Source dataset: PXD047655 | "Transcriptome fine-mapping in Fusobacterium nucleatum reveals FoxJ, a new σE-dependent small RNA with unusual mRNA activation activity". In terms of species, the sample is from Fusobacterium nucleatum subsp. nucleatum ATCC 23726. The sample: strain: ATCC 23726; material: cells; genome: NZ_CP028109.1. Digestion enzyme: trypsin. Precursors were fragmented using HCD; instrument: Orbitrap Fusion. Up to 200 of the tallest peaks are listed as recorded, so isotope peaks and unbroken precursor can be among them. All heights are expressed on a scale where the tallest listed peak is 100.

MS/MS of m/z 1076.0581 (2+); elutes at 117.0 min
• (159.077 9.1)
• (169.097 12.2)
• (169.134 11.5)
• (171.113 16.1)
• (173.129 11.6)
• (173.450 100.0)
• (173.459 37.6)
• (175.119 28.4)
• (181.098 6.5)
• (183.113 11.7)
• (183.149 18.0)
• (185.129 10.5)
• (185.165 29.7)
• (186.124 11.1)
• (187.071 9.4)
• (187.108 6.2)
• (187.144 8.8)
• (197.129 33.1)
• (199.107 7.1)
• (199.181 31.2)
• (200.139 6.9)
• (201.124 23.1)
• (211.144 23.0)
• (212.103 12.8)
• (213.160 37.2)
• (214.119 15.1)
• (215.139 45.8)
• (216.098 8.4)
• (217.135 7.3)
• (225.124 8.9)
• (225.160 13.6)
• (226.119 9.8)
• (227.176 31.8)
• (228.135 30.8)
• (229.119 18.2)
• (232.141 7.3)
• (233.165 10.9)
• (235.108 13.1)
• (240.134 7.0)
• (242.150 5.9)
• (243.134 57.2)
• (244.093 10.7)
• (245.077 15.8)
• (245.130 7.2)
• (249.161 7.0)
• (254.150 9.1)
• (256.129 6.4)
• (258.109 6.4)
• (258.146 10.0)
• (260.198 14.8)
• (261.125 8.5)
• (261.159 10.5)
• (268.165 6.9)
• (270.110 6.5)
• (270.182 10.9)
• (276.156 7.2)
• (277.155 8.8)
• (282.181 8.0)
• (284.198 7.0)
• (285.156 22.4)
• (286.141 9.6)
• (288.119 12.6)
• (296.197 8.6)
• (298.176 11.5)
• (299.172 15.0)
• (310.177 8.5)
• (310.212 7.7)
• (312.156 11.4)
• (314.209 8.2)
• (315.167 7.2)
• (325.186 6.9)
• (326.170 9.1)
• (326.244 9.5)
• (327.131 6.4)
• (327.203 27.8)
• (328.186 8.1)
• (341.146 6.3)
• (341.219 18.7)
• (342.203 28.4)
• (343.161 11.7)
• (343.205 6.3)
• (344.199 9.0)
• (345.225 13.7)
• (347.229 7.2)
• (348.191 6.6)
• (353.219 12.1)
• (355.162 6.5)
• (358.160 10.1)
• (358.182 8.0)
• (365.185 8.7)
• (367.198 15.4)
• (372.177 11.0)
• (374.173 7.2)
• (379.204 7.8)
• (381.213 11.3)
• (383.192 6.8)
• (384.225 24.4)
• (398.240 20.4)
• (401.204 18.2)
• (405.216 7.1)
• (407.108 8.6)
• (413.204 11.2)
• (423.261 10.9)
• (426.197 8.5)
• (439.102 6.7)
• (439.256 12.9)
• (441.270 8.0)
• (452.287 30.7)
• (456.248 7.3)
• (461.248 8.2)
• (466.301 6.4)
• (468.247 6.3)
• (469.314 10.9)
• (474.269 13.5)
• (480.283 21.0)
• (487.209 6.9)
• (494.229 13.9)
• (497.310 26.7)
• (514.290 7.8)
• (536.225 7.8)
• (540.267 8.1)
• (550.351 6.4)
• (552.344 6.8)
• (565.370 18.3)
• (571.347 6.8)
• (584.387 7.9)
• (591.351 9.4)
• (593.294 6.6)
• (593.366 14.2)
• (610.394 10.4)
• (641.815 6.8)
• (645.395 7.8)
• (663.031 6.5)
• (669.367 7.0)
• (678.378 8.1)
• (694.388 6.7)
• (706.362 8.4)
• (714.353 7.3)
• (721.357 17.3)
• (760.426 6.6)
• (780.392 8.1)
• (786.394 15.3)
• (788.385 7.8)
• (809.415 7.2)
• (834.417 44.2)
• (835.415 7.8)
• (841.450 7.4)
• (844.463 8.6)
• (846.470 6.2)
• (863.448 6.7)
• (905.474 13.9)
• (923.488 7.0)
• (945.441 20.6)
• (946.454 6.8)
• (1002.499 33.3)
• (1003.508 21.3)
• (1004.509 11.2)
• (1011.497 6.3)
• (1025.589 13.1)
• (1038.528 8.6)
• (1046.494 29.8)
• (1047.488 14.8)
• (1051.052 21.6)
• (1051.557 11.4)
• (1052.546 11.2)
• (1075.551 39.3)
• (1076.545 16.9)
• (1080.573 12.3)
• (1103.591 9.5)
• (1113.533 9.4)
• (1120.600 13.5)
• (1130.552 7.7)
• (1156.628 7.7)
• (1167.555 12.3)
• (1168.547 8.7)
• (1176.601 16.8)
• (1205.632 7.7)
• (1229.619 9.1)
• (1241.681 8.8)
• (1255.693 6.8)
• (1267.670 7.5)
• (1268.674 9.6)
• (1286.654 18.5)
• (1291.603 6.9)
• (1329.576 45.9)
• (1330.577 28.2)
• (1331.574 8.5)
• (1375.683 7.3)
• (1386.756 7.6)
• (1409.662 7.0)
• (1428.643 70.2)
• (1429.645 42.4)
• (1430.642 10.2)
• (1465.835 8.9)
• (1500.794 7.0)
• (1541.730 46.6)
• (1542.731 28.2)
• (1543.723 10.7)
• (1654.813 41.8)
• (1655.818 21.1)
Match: LGLNVLLVN[-17.0265]GEPDQMTEIGR - 70%
Assigned peaks:
* 1428.643 = y13
* 1541.730 = y14
* 1329.576 = y12
* 834.417 = y7
* 1429.645 = y13 13C
* 1654.813 = y15
* 1046.494 = y9
* 175.119 = y1
* 1542.731 = y14 13C
* 1330.577 = y12 13C
* 327.203 = int. LNV
* 497.310 = b5
* 384.225 = int. GLNV
* 285.156 = int. GLN
* 1655.818 = y15 13C
* 480.283 = b5-NH3
* 398.240 = b4
* 401.204 = int. TEIG
* 171.113 = b2
* 367.198 = int. LVN[-17.0265]G
* 1047.488 = y9 13C
* 593.366 = b6-NH3
* 345.225 = y3
* 474.269 = y4
* 381.213 = b4-NH3
* 469.314 = a5
* 423.261 = int. LLVN[-17.0265]
* 1543.723 = y14 13C2
* 610.394 = b6
* 1430.642 = y13 13C2
* 326.244 = int. VLL
* 1331.574 = y12 13C2
* 310.177 = int. LVN[-17.0265]
* 706.362 = y6
* 835.415 = y7 13C
* 232.141 = y2
* 284.198 = b3
* 341.146 = int. PDQ